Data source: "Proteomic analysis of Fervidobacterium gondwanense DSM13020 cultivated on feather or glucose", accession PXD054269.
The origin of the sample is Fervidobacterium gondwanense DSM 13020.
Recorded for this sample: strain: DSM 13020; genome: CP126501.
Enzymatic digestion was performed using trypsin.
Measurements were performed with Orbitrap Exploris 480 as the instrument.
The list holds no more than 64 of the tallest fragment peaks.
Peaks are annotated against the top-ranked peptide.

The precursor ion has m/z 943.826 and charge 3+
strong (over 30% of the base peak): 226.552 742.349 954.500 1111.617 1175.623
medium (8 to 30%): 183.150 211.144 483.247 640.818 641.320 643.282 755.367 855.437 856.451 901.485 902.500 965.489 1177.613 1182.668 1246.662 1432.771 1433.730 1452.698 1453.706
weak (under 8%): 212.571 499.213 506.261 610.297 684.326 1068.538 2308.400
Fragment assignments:
965.489  y9
483.247  y9^2+
1175.623  y11
1246.662  y12
643.282  b6
742.349  b7
855.437  b8
954.500  b9
506.261  b10^2+
1068.538  b11
901.485  y9-CH4SO
1182.668  y12-CH4SO
640.818  b13-H2O^2+
1452.698  b15-H2O
183.150  internal-PL-CO
211.144  internal-PL
641.320  b13-H2O^2+ M+1
1453.706  b15-H2O M+1
Peptide candidates:
- HGYADVVLVGGTEATIAPLPIAGFASM[+15.9949]R: 0.90
Formula: C127H201N33O38S
Bonds covered: 9 of 27
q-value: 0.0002
Source protein: 3-oxoacyl-[acyl-carrier-protein] synthase 2 (SAMN02745226_00606, A0A1M7S6Z7)
Location: 177-204
Neutral mass: 2828.456 Da
Stretches of unproven order: H1-V6, T12-I16, P18-L19, P20-R28